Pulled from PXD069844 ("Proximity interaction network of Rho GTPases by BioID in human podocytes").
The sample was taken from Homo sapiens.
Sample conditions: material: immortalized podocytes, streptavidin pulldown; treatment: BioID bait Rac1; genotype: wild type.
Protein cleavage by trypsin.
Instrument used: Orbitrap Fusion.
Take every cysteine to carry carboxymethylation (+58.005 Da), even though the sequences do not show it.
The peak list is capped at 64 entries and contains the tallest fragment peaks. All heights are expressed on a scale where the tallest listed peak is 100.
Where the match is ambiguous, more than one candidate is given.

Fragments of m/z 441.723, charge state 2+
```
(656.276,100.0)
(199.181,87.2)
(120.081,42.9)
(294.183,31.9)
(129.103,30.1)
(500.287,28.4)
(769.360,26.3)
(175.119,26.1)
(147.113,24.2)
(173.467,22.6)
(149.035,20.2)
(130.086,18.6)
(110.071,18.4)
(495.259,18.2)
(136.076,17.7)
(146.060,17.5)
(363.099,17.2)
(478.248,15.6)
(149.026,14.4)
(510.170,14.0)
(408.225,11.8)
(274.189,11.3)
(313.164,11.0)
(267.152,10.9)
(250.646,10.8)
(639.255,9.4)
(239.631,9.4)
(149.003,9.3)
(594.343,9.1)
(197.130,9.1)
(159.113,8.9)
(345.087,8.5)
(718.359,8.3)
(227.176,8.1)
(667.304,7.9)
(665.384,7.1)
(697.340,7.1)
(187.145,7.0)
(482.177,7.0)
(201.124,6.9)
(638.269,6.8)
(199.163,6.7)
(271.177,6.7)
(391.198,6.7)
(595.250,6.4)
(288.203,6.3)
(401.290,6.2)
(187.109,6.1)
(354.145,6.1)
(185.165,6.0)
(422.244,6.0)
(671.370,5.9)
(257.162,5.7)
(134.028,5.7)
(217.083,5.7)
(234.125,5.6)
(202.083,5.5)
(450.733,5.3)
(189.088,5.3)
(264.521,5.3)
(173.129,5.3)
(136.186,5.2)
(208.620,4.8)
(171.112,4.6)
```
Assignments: {"147.11": "y1", "294.18": "y2", "408.23": "y3", "495.26": "y4", "656.28": "y5", "769.36": "y6", "227.18": "b2", "129.10": "y1-H2O", "130.09": "y1-NH3", "391.20": "y3-NH3", "638.27": "y5-H2O", "639.26": "y5-NH3", "199.18": "a2", "202.08": "int(SN)", "345.09": "int(CSN-H2O)", "363.10": "int(CSN)", "510.17": "int(CSNF)", "120.08": "imm(F)"}
ID: LICSNFK
Estimated probability: 99%
Modified residues: only the fixed ones
Chemical formula: C39H63N9O12S
Intensity explained: 51%
Bond coverage: 6 of 6
Protein match: Myotubularin-related protein 10 (MTMR10, Q9NXD2)
Position in protein: 68-74
Species: Homo sapiens
Measured neutral mass: 881.431 Da
Stretches of unproven order: none